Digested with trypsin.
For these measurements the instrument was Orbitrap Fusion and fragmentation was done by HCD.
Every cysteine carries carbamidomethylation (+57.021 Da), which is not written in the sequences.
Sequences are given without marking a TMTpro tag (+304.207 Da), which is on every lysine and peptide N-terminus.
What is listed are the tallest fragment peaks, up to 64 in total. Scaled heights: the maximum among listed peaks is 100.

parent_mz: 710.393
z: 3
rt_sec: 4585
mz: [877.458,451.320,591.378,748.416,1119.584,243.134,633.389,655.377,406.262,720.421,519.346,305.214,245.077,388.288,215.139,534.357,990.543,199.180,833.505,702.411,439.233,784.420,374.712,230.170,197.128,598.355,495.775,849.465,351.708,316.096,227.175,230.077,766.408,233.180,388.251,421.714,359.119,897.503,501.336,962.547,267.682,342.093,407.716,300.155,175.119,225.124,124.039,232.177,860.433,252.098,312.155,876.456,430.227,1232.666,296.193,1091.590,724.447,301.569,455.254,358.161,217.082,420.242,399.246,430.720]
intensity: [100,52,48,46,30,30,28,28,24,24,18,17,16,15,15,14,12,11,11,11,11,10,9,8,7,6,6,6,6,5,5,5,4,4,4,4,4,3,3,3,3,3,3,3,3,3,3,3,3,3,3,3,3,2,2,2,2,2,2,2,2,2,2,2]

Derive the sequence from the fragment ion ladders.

The 3+ precursor ion, m/z 710.393, has neutral mass 2128.157 Da.

Stepping through the y ions from the C-terminus, beginning from water plus a proton (19.018):
y1 451.320: +432.302 = K(+304.21)
y2 598.355: +147.035 = M(+15.99)
y3 655.377: +57.022 = G
y4 784.420: +129.043 = E
y5 897.503: +113.083 = L/I
Last y -> MH+ (whole peptide): 1231.66 = a stretch of undetermined residues

We read the b series from the N-terminus, starting from a proton (1.007):
b1 406.262: +405.255 = T with the terminal +304.21
b2 519.346: +113.084 = L/I
b3 633.389: +114.043 = N
b4 748.416: +115.027 = D
b5 877.458: +129.042 = E
b6 990.543: +113.085 = L/I
b7 1119.584: +129.041 = E
b8 1232.666: +113.082 = L/I

The matched sequence, TLNDELEIIEGM(+15.99)K, has a theoretical mass of 2128.158 Da. Caveat: nothing in these steps tells L from I.

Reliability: almost certain
Labelled peaks:
* 877.46 = b(5)
* 451.32 = y(1)
* 591.38 = y(3)-64
* 748.42 = b(4)
* 1119.58 = b(7)
* 243.13 = EL internal
* 633.39 = b(3)
* 655.38 = y(3)
* 406.26 = b(1)
* 720.42 = a(4)
* 519.35 = b(2)
* 305.21 = whole tag
* 245.08 = DE internal
* 215.14 = EL-28 internal
* 534.36 = y(2)-64
* 990.54 = b(6)
* 199.18 = II-28 internal
* 833.51 = y(5)-64
* 784.42 = y(4)
* 598.36 = y(2)
* 849.47 = a(5)
* 227.18 = II internal
* 230.08 = ND internal
* 766.41 = y(4)-18
* 359.12 = NDE internal
* 897.50 = y(5)
* 501.34 = b(2)-18
* 962.55 = a(6)
* 300.16 = IEG internal
* 225.12 = EL-18 internal
* 860.43 = b(5)-17
* 1232.67 = b(8)
* 1091.59 = a(7)
* 358.16 = DEL internal
* 217.08 = DE-28 internal